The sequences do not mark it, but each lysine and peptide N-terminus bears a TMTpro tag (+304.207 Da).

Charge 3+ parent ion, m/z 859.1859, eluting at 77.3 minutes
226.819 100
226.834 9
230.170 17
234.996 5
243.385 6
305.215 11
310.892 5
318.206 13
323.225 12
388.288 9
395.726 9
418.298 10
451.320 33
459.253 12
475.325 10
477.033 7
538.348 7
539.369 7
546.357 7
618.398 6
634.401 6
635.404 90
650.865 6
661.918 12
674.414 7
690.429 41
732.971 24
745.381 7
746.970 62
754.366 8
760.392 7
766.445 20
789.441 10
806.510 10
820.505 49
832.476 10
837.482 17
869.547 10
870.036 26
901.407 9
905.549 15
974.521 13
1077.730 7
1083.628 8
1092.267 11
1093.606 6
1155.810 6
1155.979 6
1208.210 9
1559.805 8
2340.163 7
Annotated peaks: 451.320 is y1 +K, 538.348 is y2 +S, 635.404 is y3 +P, 318.206 is y3 2+, 766.445 is y4 +M, 837.482 is y5 +A, 1083.628 is y7 +FV, 1077.730 is b4, 539.369 is b4 2+, 618.398 is b6 2+ +GT, 661.918 is b7 2+ +S, 690.429 is b8 2+ +G, 746.970 is b9 2+ +L, 820.505 is b10 2+ +F, 870.036 is b11 2+ +V, 905.549 is b12 2+ +A, 305.215 is cleaved tag
Proposed peptides:
1. KVIQGTSGLFVAMPSK	very high
Modifications: only the fixed ones
Calculated monoisotopic mass: 2574.5389 Da
Precursor error: -1.2 ppm
From protein: Putative septation protein SpoVG (spoVG, Q6MJH6)
Location: 34-49
Protein's organism: Bdellovibrio bacteriovorus
Cleavage: one end was not made by the enzyme
Order not fixed by the main ion series: K1-Q4, G5-T6

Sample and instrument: Digestion of the proteins employed trypsin. Which instrument? Orbitrap Fusion Lumos.